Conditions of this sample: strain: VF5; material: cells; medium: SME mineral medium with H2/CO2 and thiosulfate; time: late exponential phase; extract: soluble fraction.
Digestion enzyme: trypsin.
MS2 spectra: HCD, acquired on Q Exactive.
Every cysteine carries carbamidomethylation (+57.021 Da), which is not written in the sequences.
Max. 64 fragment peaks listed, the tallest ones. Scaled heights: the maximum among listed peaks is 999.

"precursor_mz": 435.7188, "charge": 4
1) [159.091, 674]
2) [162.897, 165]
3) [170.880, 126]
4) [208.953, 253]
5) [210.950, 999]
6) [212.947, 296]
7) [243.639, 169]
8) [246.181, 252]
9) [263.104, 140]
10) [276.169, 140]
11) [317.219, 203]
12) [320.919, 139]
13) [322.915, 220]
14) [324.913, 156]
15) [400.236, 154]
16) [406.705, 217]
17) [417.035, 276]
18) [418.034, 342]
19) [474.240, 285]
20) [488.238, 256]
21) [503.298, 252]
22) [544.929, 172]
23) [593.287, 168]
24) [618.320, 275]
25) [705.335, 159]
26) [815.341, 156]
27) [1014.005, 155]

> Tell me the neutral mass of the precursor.
1738.846 Da, from (m/z − 1.00728) × 4.

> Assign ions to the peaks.
159.091: imm(W)
243.639: y4-NH3^2
246.181: y2
317.219: y3
406.705: b6^2
488.238: b7^2
503.298: y4
618.320: y5

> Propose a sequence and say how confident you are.
KRDWPEYFDWAVK
How sure: very high, 99%

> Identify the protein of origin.
5-methyltetrahydropteroyltriglutamate--homocysteine methyltransferase (metE, O67606), residues 614 to 626.

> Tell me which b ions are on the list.
b6 and b7.

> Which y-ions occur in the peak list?
y2, y3, y4 and y5.